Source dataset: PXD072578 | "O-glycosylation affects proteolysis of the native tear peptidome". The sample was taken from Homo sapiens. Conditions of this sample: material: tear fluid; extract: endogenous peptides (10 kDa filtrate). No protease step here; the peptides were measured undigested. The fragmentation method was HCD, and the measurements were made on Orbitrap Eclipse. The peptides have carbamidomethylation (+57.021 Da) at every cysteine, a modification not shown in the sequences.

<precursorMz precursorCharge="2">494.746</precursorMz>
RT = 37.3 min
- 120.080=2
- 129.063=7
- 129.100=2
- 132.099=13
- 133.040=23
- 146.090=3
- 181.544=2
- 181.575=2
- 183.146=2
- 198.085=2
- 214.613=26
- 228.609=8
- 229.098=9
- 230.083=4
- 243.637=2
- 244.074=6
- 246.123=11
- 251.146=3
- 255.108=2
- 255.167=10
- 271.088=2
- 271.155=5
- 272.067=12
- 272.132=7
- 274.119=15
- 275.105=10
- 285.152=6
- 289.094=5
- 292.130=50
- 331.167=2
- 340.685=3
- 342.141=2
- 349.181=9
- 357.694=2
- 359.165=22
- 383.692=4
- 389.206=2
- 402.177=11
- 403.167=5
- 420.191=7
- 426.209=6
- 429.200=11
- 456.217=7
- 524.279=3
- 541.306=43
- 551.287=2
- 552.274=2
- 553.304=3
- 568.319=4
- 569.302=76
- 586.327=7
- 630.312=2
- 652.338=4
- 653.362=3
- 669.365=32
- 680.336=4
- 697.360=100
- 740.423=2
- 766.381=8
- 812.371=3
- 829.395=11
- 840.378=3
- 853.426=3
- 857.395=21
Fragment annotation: [(132.099, "y1 +I"), (292.130, "y2 +C"), (420.191, "y3 +Q"), (630.312, "y5 +PI"), (272.132, "b2 +RD"), (359.165, "b3 +S"), (456.217, "b4 +P"), (228.609, "b4²⁺"), (569.302, "b5 +I"), (285.152, "b5²⁺"), (697.360, "b6 +Q"), (349.181, "b6²⁺"), (857.395, "b7 +C"), (429.200, "b7²⁺"), (274.119, "y2-H2O"), (402.177, "y3-H2O"), (403.167, "y3-NH3"), (255.108, "b2-NH3"), (342.141, "b3-NH3"), (551.287, "b5-H2O"), (552.274, "b5-NH3"), (680.336, "b6-NH3"), (840.378, "b7-NH3"), (331.167, "a3"), (541.306, "a5"), (669.365, "a6"), (829.395, "a7"), (289.094, "internal-QC")]
Rank 1: RDSPIQCI
Match confidence: secure, 99%
PTMs: only the fixed ones; Chemical formula: C40H69N13O14S; Calculated monoisotopic mass: 987.4808 Da; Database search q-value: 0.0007; Source protein: Lactotransferrin (LTF, P02788); Location: 58-65; Observed mass: 987.477 Da; Stretches of unproven order: R1-D2